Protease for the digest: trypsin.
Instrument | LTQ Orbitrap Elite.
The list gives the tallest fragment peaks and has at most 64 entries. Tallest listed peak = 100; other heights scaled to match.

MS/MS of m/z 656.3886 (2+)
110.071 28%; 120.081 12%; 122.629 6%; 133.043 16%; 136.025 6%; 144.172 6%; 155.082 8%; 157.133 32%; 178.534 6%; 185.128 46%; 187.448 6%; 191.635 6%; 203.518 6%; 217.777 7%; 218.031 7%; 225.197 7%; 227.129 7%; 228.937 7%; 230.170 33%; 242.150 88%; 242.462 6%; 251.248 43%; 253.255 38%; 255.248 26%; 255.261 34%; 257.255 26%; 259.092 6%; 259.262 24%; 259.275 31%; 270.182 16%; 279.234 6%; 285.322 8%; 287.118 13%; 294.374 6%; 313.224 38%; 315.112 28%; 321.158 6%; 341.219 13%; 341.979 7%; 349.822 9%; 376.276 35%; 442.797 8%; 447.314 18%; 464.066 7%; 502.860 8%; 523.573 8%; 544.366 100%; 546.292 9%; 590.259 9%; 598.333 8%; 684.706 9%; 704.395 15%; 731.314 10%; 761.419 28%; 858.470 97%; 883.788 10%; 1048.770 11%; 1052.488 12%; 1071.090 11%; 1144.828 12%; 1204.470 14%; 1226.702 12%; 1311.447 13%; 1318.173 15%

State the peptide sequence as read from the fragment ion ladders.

For the precursor at m/z 656.3886 in charge state 2+, the neutral mass is 1310.763 Da.

Reading from the C-terminal end, the y series starts at water plus a proton (19.018):
y1 376.276: +357.258 = K(+229.16)
y2 447.314: +71.038 = A
y3 544.366: +97.052 = P
y4 704.395: +160.029 = C(+57.02)
y5 761.419: +57.024 = G
y6 858.470: +97.051 = P
From the end of the y ladder to the whole peptide (MH+): 453.30 = a gap of unknown composition

b ladder (N-terminus first), start = proton (1.007):
b2 185.128: +184.121 = possibly A + L/I (order not shown)
b3 242.150: +57.022 = G
b4 341.219: +99.069 = V

The complement of y 858.470 lies 113.09 from b 341.219: L/I

Sequence with mass gaps: {184.121}GVLPGC(cam)PAK(tmt). Each L may be isoleucine.

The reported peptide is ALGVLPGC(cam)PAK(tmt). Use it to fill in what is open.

- AL: calculated 184.121, observed 184.121
Total: 1310.758 Da calculated, 1310.763 Da from the precursor.

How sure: secure
Annotation: 376.276: y1 | 447.314: y2 | 544.366: y3 | 704.395: y4 | 761.419: y5 | 858.470: y6 | 185.128: b2 | 242.150: b3 | 341.219: b4 | 157.133: a2 | 313.224: a4 | 270.182: LGV internal | 315.112: PGC(cam) internal | 133.043: imm. C(cam) | 230.170: cleaved tag